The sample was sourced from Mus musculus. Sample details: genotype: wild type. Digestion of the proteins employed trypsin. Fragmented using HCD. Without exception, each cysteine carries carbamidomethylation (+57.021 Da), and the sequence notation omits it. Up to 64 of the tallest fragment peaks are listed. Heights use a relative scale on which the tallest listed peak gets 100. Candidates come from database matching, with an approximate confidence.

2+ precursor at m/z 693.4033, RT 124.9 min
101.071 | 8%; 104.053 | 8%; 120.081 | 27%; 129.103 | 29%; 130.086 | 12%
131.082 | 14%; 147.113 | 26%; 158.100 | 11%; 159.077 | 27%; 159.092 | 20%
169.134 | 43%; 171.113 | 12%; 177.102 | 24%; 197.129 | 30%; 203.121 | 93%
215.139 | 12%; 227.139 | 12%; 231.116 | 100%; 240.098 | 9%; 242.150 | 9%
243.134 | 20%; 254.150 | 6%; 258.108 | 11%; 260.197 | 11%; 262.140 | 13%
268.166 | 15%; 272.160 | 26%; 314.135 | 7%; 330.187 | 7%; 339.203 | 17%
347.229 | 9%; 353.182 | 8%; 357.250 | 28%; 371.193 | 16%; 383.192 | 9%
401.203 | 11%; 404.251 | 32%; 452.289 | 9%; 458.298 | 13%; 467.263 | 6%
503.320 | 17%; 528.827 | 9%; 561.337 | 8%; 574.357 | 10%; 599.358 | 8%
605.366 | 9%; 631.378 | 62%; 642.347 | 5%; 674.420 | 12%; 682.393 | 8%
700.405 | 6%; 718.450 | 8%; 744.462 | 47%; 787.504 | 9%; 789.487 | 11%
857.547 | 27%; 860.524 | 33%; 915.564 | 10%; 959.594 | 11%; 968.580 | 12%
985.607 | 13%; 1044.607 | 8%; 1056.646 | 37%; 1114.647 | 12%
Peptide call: SALEQLLGAVGSLK
How sure: secure
Theoretical neutral mass: 1384.7926 Da | Precursor error: -0.4 ppm | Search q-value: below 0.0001 | From protein: Transmembrane protein 176B (Tmem176b, Q9R1Q6) | Residues: 31-44 | Observed mass: 1384.792 Da | Stretches of unproven order: S1-A2
Ion assignments:
101.071 | 8% "immonium Q"; 104.053 | 8% "none"; 120.081 | 27% "none"; 129.103 | 29% "y1-H2O"; 130.086 | 12% "y1-NH3"
131.082 | 14% "a2"; 147.113 | 26% "y1"; 158.100 | 11% "none"; 159.077 | 27% "b2"; 159.092 | 20% "none"
169.134 | 43% "none"; 171.113 | 12% "none"; 177.102 | 24% "none"; 197.129 | 30% "none"; 203.121 | 93% "none"
215.139 | 12% "none"; 227.139 | 12% "none"; 231.116 | 100% "none"; 240.098 | 9% "none"; 242.150 | 9% "int(LGA)"
243.134 | 20% "none"; 254.150 | 6% "b3-H2O"; 258.108 | 11% "none"; 260.197 | 11% "y2"; 262.140 | 13% "none"
268.166 | 15% "none"; 272.160 | 26% "b3"; 314.135 | 7% "none"; 330.187 | 7% "none"; 339.203 | 17% "none"
347.229 | 9% "y3"; 353.182 | 8% "int(LEQ-H2O)"; 357.250 | 28% "none"; 371.193 | 16% "int(LEQ)"; 383.192 | 9% "b4-H2O"
401.203 | 11% "b4"; 404.251 | 32% "y4"; 452.289 | 9% "none"; 458.298 | 13% "none"; 467.263 | 6% "none"
503.320 | 17% "y5"; 528.827 | 9% "none"; 561.337 | 8% "none"; 574.357 | 10% "y6"; 599.358 | 8% "none"
605.366 | 9% "y12-H2O²⁺"; 631.378 | 62% "y7"; 642.347 | 5% "b6"; 674.420 | 12% "none"; 682.393 | 8% "none"
700.405 | 6% "none"; 718.450 | 8% "none"; 744.462 | 47% "y8"; 787.504 | 9% "none"; 789.487 | 11% "none"
857.547 | 27% "y9"; 860.524 | 33% "none"; 915.564 | 10% "none"; 959.594 | 11% "none"; 968.580 | 12% "y10-NH3"
985.607 | 13% "y10"; 1044.607 | 8% "none"; 1056.646 | 37% "none"; 1114.647 | 12% "y11"